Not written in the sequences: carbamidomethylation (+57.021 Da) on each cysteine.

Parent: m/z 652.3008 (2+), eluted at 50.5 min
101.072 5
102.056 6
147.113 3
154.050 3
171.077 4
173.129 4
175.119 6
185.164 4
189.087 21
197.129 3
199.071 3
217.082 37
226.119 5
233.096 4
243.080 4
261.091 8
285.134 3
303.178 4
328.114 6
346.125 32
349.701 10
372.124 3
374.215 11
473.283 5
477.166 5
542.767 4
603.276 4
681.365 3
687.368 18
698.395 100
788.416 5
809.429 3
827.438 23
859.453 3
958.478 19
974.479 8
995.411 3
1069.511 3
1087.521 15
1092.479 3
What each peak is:
y6: 698.395
b2: 217.082
b3: 346.125
y7: 827.438
a2: 189.087
y8: 958.478
y9: 1087.521
y3: 374.215
y6(2+): 349.701
int EM: 261.091
y1: 175.119
b3-H2O: 328.114
immonium E: 102.056
y4: 473.283
b4: 477.166
int PQ: 226.119
immonium Q: 101.072
int EM-CO: 233.096
int EM-H2O: 243.080
y2: 303.178
y9-H2O: 1069.511
y7-H2O: 809.429
b2-H2O: 199.071
y6-NH3: 681.365
Candidate: SEEMEPQVAQR
Confidence: confident, 99%
Mods: none; Error: -0.3 ppm; Cleavages seen: 8 of 10; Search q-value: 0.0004; Protein's organism: Gallus gallus; Order not fixed by the main ion series: S1-E2, P6-Q7
Further peaks fit a co-eluting peptide: VTQDATPGSALDK [z=2] - y1 147.113, y7 687.368, y8 788.416, y9 859.453, y10 974.479

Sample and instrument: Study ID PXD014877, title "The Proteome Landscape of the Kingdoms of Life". Experimental condition: organism: Gallus gallus; fraction: high-pH fraction 7. Digested with trypsin. Instrument: Q Exactive, HCD.